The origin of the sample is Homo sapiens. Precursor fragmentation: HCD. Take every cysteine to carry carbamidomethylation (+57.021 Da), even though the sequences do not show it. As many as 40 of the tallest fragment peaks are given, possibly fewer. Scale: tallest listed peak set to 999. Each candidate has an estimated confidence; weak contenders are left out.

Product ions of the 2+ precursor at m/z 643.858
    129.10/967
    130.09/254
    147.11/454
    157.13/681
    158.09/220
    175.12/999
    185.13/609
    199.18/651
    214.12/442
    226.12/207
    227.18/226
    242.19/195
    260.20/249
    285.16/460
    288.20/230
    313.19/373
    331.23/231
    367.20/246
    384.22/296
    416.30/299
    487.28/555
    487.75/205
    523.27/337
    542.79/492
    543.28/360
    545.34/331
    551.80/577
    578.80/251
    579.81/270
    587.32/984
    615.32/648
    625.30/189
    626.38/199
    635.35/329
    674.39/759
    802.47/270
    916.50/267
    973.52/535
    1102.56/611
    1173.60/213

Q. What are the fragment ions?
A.
ion	m/z
y1	147.11
y3	416.30
y4	545.34
y5	674.39
y6	802.47
y8²⁺	487.28
y9²⁺	551.80
y10²⁺	587.32
b2	185.13
y1-H2O	129.10
y1-NH3	130.09
y9-H2O²⁺	542.79
y9-NH3²⁺	543.28
y10-NH3²⁺	578.80
a2	157.13
prec-NH3²⁺	635.35

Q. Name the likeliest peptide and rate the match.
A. IAEGNKEELRK (99%)